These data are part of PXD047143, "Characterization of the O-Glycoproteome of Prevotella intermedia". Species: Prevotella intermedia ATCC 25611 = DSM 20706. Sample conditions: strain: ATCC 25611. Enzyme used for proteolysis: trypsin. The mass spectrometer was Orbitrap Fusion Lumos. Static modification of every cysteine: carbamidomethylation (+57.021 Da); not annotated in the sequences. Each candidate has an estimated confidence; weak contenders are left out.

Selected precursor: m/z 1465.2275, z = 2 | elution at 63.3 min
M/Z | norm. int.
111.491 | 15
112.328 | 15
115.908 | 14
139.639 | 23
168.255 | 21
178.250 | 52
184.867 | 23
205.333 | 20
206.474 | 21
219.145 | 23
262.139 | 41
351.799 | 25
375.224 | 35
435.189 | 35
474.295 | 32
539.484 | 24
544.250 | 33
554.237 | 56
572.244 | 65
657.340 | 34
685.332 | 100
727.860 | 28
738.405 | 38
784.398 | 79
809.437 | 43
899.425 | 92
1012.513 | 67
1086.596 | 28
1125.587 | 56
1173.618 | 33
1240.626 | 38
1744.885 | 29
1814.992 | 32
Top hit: (+26)-ASYSHLVDILDEM(ox)QISYIATYVIDK
How sure: probable
Other candidates: none found
PTMs: an acetaldehyde adduct on the N-terminus and oxidation on M13; Monoisotopic mass: 2928.4467 Da; Precursor error: -2.1 ppm; Matched intensity: 66%; Order not fixed by the main ion series: A1-S4, E12-I18, T20-Y21, D24-K25
Annotated peaks: 685.332 [b6] | 899.425 [b8] | 784.398 [b7] | 1012.513 [b9] | 572.244 [b5] | 554.237 [b5-H2O] | 1125.587 [b10] | 809.437 [y7] | 262.139 [y2] | 1240.626 [b11] | 738.405 [y6] | 375.224 [y3] | 435.189 [b4] | 657.340 [a6] | 544.250 [a5] | 474.295 [y4]